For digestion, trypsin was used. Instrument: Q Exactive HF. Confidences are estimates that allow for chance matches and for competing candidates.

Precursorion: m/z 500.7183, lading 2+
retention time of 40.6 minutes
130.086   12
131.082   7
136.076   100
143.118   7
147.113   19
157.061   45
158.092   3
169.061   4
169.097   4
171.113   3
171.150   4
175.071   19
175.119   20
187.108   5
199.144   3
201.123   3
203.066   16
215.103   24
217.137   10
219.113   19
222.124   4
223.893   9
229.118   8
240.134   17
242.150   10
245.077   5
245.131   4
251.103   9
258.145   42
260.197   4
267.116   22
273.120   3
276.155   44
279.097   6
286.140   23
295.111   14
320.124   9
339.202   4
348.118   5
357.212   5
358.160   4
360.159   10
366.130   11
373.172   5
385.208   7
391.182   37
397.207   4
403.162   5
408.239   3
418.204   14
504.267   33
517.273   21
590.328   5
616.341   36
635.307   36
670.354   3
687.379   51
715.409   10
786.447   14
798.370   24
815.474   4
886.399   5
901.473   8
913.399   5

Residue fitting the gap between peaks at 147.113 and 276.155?
That is a gap of 129.042, so it matches glutamate (E) (residue mass 129.043).

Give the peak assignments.
147.113 (y1 +K) | 276.155 (y2 +E) | 391.182 (y3 +D) | 504.267 (y4 +I) | 635.307 (y5 +M) | 798.370 (y6 +Y) | 913.399 (y7 +D) | 203.066 (b2 +SD) | 366.130 (b3 +Y) | 130.086 (y1-17) | 258.145 (y2-18) | 373.172 (y3-18) | 348.118 (b3-18) | 175.071 (a2) | 201.123 (int ID-28) | 217.137 (int MI-28) | 229.118 (int ID) | 245.077 (int DE) | 245.131 (int MI) | 251.103 (int DY-28) | 267.116 (int YM-28) | 279.097 (int DY) | 295.111 (int YM) | 358.160 (int IDE) | 360.159 (int MID) | 136.076 (immonium Y)

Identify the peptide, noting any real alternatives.
SDYMIDEK (confidence 0.90) / SDYMLDEK (confidence 0.05)
Leucine and isoleucine cannot be told apart here.
Probably co-isolated: VDAVVVGADR (2+, m/z 500.77): 175.119 (y1) | 215.103 (b2) | 286.140 (b3) | 385.208 (b4) | 418.204 (y4) | 517.273 (y5) | 616.341 (y6) | 715.409 (y7) | 786.447 (y8) | 901.473 (y9)